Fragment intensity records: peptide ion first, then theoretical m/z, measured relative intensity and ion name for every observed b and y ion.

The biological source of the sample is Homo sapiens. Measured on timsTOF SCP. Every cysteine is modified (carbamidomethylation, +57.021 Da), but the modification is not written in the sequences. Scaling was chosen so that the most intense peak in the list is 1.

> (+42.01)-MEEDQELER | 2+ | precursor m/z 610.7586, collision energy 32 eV
(303.101 : 0.785) b2
(304.162 : 0.243) y2
(417.246 : 0.556) y3
(432.144 : 0.736) b3
(546.288 : 0.431) y4
(547.170 : 0.243) b4
(674.347 : 0.458) y5
(675.229 : 1.000) b5
(789.374 : 0.736) y6
(804.272 : 0.806) b6
(918.416 : 0.917) y7
(1047.459 : 0.549) y8

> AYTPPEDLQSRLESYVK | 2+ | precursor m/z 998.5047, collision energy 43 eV
(336.155 : 0.726) b3
(496.277 : 0.774) y4
(981.536 : 1.000) y8
(1015.473 : 0.637) b9
(1222.679 : 0.347) y10

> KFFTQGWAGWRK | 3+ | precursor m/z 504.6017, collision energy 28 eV
(262.647 : 0.356) b4++
(303.214 : 0.225) y2
(309.180 : 0.385) y5++
(423.239 : 0.237) b3
(430.730 : 0.341) y7++
(489.293 : 0.138) y3
(494.759 : 0.157) y8++
(524.287 : 0.126) b4
(545.283 : 0.358) y9++
(546.315 : 0.392) y4
(617.352 : 1.000) y5
(618.817 : 0.310) y10++
(652.345 : 0.121) b5
(683.346 : 0.225) b11++
(692.352 : 0.332) y11++
(709.367 : 0.133) b6
(803.431 : 0.203) y6
(860.453 : 0.213) y7
(895.446 : 0.160) b7
(988.511 : 0.051) y8

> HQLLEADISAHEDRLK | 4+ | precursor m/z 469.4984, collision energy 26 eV
(260.197 : 0.284) y2
(266.125 : 0.564) b2
(266.166 : 0.529) y4++
(379.209 : 0.737) b3
(399.217 : 0.557) y6++
(416.298 : 0.312) y3
(434.735 : 0.533) y7++
(478.251 : 0.716) y8++
(492.293 : 0.567) b4
(531.325 : 0.225) y4
(534.793 : 1.000) y9++
(592.307 : 0.623) y10++
(621.336 : 0.336) b5
(627.826 : 0.744) y11++
(660.367 : 0.706) y5
(692.347 : 0.318) y12++
(692.373 : 0.197) b6
(797.426 : 0.291) y6
(807.400 : 0.291) b7
(808.395 : 0.339) b14++
(868.464 : 0.312) y7
(869.460 : 0.100) y15++
(920.484 : 0.239) b8
(955.496 : 0.349) y8
(1068.580 : 0.322) y9
(1183.607 : 0.031) y10

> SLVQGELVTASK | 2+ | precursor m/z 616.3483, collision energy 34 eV
(300.192 : 0.300) b3
(305.182 : 0.418) y3
(406.230 : 0.663) y4
(428.250 : 0.426) b4
(485.272 : 0.283) b5
(505.298 : 0.426) y5
(614.314 : 0.249) b6
(618.382 : 0.295) y6
(747.425 : 0.291) y7
(804.446 : 1.000) y8
(932.505 : 0.266) y9
(1031.573 : 0.338) y10

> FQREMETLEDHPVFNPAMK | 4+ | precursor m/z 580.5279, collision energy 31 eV
(278.153 : 0.515) y2
(281.143 : 0.603) b4++
(346.663 : 1.000) b5++
(349.190 : 0.450) y3
(411.184 : 0.825) b6++
(432.235 : 0.526) b3
(446.243 : 0.883) y4
(452.241 : 0.625) y8++
(461.708 : 0.877) b7++
(520.771 : 0.135) y9++
(560.286 : 0.474) y5
(561.278 : 0.982) b4
(578.284 : 0.661) y10++
(642.806 : 0.573) y11++
(692.318 : 0.836) b5
(699.348 : 0.836) y12++
(707.354 : 0.491) y6
(749.872 : 0.474) y13++
(757.341 : 0.631) b12++
(806.423 : 0.562) y7
(806.875 : 0.655) b13++
(814.393 : 0.468) y14++
(821.361 : 0.450) b6
(880.409 : 0.515) b14++
(903.476 : 0.556) y8
(922.409 : 0.409) b7
(937.431 : 0.597) b15++
(944.434 : 0.333) y16++

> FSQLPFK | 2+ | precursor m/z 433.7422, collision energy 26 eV
(363.166 : 0.896) b3
(391.234 : 0.529) y3
(504.318 : 0.379) y4
(632.377 : 1.000) y5
(719.409 : 0.908) y6

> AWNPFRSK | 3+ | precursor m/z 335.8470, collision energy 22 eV
(258.124 : 0.476) b2
(317.687 : 0.817) y5++
(374.709 : 1.000) y6++
(390.246 : 0.384) y3
(537.314 : 0.567) y4
(634.367 : 0.622) y5
(748.410 : 0.659) y6

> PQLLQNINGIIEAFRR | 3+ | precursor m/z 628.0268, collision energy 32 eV
(226.119 : 0.537) b2
(331.220 : 0.649) y2
(339.203 : 1.000) b3
(452.287 : 0.473) b4
(452.772 : 0.548) y7++
(549.326 : 0.404) y4
(580.345 : 0.431) b5
(594.846 : 0.468) y10++
(651.867 : 0.537) y11++
(678.368 : 0.649) y5
(694.388 : 0.351) b6
(715.897 : 0.489) y12++
(772.439 : 0.569) y13++
(791.452 : 0.378) y6
(828.981 : 0.809) y14++
(893.010 : 0.750) y15++
(978.537 : 0.128) b9

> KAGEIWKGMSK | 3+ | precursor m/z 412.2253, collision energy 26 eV
(234.145 : 0.542) y2
(343.187 : 0.516) b6++
(365.185 : 0.682) y3
(386.203 : 0.359) b4
(422.207 : 1.000) y4
(425.236 : 0.792) y7++
(489.758 : 0.495) y8++
(499.287 : 0.599) b5
(518.268 : 0.943) y9++
(544.781 : 0.760) b10++
(550.302 : 0.662) y5
(553.787 : 0.708) y10++
(685.367 : 0.625) b6
(736.381 : 0.151) y6
(849.465 : 0.323) y7
(978.508 : 0.167) y8